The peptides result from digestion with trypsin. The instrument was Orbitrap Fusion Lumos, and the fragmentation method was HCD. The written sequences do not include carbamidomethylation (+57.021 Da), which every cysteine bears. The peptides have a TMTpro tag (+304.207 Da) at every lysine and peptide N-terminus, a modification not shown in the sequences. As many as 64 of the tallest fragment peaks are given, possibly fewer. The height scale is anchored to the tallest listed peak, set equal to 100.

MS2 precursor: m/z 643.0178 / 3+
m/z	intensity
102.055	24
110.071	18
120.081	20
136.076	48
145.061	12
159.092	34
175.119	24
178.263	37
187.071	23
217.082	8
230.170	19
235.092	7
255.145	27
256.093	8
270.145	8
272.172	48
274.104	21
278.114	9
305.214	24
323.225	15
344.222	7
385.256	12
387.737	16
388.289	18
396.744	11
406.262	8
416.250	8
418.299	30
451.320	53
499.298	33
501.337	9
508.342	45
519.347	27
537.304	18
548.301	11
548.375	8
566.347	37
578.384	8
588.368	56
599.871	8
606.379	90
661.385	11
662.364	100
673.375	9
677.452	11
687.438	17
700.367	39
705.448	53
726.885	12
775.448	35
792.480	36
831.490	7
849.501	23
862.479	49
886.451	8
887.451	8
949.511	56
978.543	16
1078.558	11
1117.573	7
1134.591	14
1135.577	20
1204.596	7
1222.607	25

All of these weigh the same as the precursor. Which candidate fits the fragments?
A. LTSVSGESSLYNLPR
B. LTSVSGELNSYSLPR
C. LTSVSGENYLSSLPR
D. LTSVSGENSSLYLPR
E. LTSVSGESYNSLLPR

Best fit: A

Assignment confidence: probable, 90%
Fragment assignments: 102.055: immonium E; 136.076: immonium Y; 145.061: internal SG; 175.119: y1; 187.071: internal GE; 217.082: internal ES; 255.145: y2-17; 256.093: internal SGE-18; 272.172: y2; 274.104: internal SGE; 278.114: internal YN; 305.214: tag ion; 385.256: y3; 418.299: b1; 499.298: y4; 501.337: b2-18; 519.347: b2; 578.384: a3; 588.368: b3-18; 606.379: b3; 662.364: y5; 677.452: a4; 687.438: b4-18; 705.448: b4; 775.448: y6; 792.480: b5; 831.490: b6-18; 849.501: b6; 862.479: y7; 949.511: y8; 978.543: b7; 1078.558: y9; 1117.573: y10-18; 1134.591: b9-18; 1135.577: y10; 1204.596: y11-18; 1222.607: y11